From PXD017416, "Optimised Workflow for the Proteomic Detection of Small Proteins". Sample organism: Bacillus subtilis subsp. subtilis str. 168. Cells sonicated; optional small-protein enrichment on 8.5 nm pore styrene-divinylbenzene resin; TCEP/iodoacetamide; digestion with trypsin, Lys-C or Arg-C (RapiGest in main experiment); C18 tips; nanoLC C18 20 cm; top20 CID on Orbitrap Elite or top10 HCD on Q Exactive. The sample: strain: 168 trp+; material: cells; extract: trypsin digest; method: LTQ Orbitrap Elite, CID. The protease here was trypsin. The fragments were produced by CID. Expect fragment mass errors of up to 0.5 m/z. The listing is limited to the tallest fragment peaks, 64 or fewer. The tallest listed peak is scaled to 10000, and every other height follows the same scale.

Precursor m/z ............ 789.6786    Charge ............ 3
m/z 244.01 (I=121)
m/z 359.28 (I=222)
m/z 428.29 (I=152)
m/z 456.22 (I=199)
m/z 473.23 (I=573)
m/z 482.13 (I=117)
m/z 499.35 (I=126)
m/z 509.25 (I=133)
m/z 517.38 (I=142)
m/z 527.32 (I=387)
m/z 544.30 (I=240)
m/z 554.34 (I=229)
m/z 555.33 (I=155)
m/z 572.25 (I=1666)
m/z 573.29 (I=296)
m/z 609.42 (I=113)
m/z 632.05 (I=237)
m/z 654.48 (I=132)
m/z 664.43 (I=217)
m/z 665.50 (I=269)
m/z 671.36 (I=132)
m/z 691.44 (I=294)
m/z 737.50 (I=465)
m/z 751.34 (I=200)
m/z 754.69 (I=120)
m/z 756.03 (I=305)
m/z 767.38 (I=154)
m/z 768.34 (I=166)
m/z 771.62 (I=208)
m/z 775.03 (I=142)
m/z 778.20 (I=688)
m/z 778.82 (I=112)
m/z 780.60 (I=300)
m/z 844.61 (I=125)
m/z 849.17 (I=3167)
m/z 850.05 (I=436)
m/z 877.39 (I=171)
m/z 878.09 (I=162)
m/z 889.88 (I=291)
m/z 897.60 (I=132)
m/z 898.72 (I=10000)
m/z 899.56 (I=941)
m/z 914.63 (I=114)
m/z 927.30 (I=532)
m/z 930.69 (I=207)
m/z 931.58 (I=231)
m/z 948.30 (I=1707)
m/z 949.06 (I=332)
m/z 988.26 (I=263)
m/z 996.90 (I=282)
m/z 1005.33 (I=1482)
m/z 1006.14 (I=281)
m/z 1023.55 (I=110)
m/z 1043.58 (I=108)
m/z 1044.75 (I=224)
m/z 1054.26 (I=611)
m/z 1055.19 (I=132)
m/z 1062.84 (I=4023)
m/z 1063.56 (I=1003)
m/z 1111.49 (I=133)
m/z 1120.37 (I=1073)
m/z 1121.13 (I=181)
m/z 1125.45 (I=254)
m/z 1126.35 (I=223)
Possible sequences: {"(+57.02)-ADDNVVDAEYEEVNDDQNKK": "75%", "AD(+57.02)DNVVDAEYEEVNDDQNKK": "5%", "anything else": "20%"}
These differ only in where the modification sits.
Precursor neutral mass: 2366.014 Da
Peak labels, assuming the first: 359.28 [b3] | 473.23 [b4] | 554.34 [b5-H2O] | 572.25 [b5] | 573.29 [b5 13C] | 691.44 [y11++] | 756.03 [y12++] | 849.17 [y14++] | 898.72 [y15++] | 948.30 [y16++] | 1005.33 [y17++] | 1062.84 [y18++] | 1120.37 [y19++]